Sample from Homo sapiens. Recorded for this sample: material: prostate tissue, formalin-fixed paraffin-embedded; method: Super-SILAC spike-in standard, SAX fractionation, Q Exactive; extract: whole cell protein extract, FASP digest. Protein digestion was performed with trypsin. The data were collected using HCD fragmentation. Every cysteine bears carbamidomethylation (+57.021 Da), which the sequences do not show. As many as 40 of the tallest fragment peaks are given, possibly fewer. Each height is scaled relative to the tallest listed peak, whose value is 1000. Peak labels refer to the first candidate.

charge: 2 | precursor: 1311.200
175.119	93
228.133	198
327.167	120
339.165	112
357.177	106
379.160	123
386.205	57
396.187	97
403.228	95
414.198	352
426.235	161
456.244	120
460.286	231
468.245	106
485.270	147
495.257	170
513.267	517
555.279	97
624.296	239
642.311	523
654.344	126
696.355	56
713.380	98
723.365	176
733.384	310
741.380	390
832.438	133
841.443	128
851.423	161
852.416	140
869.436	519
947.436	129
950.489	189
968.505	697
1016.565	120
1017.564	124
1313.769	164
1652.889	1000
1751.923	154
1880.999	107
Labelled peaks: 175.119 -> y(1) +R | 460.286 -> y(4) +ATL | 733.384 -> y(7) +GTD | 1016.565 -> y(10) +ALV | 1652.889 -> y(16) | 414.198 -> b(5) | 513.267 -> b(6) +V | 642.311 -> b(7) +E | 741.380 -> b(8) +V | 869.436 -> b(9) +Q | 968.505 -> b(10) +V | 396.187 -> b(5)-H2O | 495.257 -> b(6)-H2O | 624.296 -> b(7)-H2O | 723.365 -> b(8)-H2O | 851.423 -> b(9)-H2O | 852.416 -> b(9)-NH3 | 950.489 -> b(10)-H2O | 386.205 -> a(5) | 485.270 -> a(6) | 713.380 -> a(8) | 841.443 -> a(9) | 228.133 -> int(VQ) | 327.167 -> int(PTGA) | 339.165 -> int(EVQ-H2O) | 357.177 -> int(EVQ) | 426.235 -> int(PTGAV) | 456.244 -> int(VEVQ) | 555.279 -> int(PTGAVE) | 1017.564 -> y(10) 13C
Top hit: SPTGAVEVQVPEDPVVALVGTDATLR isolated at M+1 - 90%
Elemental formula: C114H190N30O40; Calculated monoisotopic mass: 2619.3756 Da; Protein match: CD276 antigen (CD276, Q5ZPR3)